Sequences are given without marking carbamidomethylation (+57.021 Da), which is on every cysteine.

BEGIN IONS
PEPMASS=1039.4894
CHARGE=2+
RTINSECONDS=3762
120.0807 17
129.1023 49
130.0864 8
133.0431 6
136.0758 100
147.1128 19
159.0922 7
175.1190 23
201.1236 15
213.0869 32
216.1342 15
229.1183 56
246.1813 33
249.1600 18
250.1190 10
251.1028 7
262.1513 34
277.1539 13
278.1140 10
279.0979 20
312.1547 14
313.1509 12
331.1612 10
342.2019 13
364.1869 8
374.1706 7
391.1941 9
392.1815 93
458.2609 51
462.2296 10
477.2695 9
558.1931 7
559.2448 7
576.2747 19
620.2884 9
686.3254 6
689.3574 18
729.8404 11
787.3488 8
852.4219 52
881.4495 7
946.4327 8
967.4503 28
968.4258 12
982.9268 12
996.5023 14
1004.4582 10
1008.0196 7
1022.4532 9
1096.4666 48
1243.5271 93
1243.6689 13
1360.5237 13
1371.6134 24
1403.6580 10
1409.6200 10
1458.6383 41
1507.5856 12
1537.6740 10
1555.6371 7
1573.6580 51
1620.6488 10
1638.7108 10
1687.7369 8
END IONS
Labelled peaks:
175.1190 y1
262.1513 y2
391.1941 y3
462.2296 y4
576.2747 y5
689.3574 y6
852.4219 y7
967.4503 y8
686.3254 y11(2+)
729.8404 y12(2+)
229.1183 b2
392.1815 b3
620.2884 b5
559.2448 y5-17
374.1706 b3-18
1371.6134 b11-18
201.1236 a2
364.1869 a3
216.1342 internal-SK
249.1600 internal-YI-28
251.1028 internal-DY-28
277.1539 internal-YI
279.0979 internal-DY
313.1509 internal-DSK-18
331.1612 internal-DSK
120.0807 imm(F)
136.0758 imm(Y)
Leading candidate: IDYIDSKFEDYLNAESR
Posterior probability: 99%
Could also be: none close
Elemental formula: C92H136N22O33
Error: +0.1 ppm
Intensity explained: 48%
Source protein: Septin-7 (SEPTIN7, Q16181)
Organism: Homo sapiens
Measured neutral mass: 2076.964 Da

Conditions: Organism of origin: Homo sapiens. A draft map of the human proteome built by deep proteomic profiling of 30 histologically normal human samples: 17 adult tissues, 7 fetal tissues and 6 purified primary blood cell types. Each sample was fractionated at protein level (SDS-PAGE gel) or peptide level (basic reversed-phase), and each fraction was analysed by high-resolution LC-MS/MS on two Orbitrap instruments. Conditions of this sample: clinical group: histologically normal; time: fetal; material: liver; extract: basic reversed-phase peptide fractionation; method: basic reversed-phase fractionation, LTQ Orbitrap Elite; fraction: 05. MS/MS fragmentation: HCD.